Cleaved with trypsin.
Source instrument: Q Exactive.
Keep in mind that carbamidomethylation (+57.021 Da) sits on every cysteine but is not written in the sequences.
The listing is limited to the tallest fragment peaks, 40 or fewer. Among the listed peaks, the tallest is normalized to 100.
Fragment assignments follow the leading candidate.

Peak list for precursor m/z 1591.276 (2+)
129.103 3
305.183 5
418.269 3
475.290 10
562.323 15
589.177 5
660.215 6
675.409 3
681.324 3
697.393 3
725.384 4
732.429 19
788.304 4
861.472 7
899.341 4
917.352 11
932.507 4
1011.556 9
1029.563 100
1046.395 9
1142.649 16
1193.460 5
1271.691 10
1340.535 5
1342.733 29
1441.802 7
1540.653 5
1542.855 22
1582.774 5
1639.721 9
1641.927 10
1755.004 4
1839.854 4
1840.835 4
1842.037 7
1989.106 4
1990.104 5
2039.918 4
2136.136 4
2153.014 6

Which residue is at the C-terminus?
Lysine, i.e. K.

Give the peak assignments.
{"y3 +GTK": 305.183, "y4 +L": 418.269, "y5 +G": 475.290, "y6 +S": 562.323, "y7 +L": 675.409, "y8 +G": 732.429, "y9 +E": 861.472, "y10 +A": 932.507, "y11 +P": 1029.563, "y12 +I": 1142.649, "y13 +E": 1271.691, "y14 +A": 1342.733, "y15 +V": 1441.802, "y16 +T": 1542.855, "y17 +V": 1641.927, "y18 +L": 1755.004, "y19 +S": 1842.037, "y20 +F": 1989.106, "b5": 589.177, "b6 +A": 660.215, "b7 +K": 788.304, "b8 +E": 917.352, "b9 +E": 1046.395, "b10 +F": 1193.460, "b11 +F": 1340.535, "b13 +SL": 1540.653, "b14 +V": 1639.721, "b16 +TV": 1839.854, "b18 +AE": 2039.918, "b19 +I": 2153.014, "y1-H2O": 129.103, "y11-H2O": 1011.556, "b8-H2O": 899.341, "p-NH3++": 1582.774, "y20 isotope": 1990.104}

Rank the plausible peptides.
NDDEDAKEEFFSLVTVAEIPAEGLSGLGTK 99%

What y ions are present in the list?
y3, y4, y5, y6, y7, y8, y9, y10, y11, y12, y13, y14, y15, y16, y17, y18, y19 and y20.